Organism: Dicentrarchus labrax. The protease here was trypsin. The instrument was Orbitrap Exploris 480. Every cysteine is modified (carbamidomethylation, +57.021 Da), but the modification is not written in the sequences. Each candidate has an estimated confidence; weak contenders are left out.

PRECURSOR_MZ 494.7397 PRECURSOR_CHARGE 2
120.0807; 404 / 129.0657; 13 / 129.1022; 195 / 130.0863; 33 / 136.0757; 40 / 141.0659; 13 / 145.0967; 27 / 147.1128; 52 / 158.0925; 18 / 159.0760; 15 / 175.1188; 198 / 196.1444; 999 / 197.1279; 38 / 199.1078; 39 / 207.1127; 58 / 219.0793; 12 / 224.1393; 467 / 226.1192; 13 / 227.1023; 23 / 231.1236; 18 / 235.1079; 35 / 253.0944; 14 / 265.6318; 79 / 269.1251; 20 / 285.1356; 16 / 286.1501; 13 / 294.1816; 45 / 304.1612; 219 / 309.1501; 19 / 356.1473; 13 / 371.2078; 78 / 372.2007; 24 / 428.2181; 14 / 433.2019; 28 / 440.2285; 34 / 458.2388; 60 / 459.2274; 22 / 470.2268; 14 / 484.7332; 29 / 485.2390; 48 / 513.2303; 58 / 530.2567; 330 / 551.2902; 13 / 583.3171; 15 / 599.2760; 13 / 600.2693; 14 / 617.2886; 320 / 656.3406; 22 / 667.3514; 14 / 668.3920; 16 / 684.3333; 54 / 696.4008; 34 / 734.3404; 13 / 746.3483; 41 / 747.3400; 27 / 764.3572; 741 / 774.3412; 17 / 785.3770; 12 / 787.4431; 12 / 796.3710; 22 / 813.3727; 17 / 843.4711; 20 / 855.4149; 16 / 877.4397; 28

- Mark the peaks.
  y1 +R (175.1188); y2 +E (304.1612); y3 +E (433.2019); y4 +P (530.2567); y4^2 (265.6318); y5 +S (617.2886); y5^2 (309.1501); y6 +F (764.3572); y7 +L (877.4397); b4 (459.2274); y1-17 (158.0925); y2-18 (286.1501); y4-17 (513.2303); y5-18 (599.2760); y6-18 (746.3483); b2-18 (207.1127); a2 (197.1279); int. PE-28 (199.1078); int. PE (227.1023); int. FS (235.1079); int. PEE (356.1473); imm. F (120.0807)

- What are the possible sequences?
  [Gln->pyro-Glu]-QLFSPEER [99%]

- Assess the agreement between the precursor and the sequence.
  The m/z should be 494.7404 in theory, so the error is -1.3 ppm.